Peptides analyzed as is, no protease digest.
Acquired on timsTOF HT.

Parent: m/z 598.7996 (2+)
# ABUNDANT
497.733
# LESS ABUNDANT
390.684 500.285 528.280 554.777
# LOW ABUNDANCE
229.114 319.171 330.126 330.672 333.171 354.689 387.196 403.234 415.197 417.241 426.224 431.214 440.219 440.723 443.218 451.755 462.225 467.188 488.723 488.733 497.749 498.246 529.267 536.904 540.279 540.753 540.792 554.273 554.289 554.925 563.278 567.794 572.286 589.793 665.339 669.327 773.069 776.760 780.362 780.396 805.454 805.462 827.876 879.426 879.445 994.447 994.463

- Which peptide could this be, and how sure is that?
  [Acetyl]-SRELHDVDLA
Assignment confidence: very strong

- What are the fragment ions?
  417.241 y4, 669.327 y6, 415.197 b3, 528.280 b4, 665.339 b5, 333.171 b5 2+, 780.362 b6, 390.684 b6 2+, 879.426 b7, 440.219 b7 2+, 994.463 b8, 497.733 b8 2+, 554.273 b9 2+, 431.214 b7-H2O 2+, 488.723 b8-H2O 2+, 387.196 a3, 500.285 a4, 589.793 prec-H2O 2+, 467.188 int(HDVD), 440.723 b7 2+ isotope, 554.777 b9 2+ isotope

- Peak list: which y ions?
  y4 and y6.

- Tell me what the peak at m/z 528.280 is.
  Ion b4 is the peak at m/z 528.280: the first 4 residues (SREL), charge 1+.

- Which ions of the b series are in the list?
  b3, b4, b5, b6, b7, b8 and b9.

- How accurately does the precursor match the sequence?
  Using the theoretical m/z of 598.7989, one obtains an error of +1.1 ppm.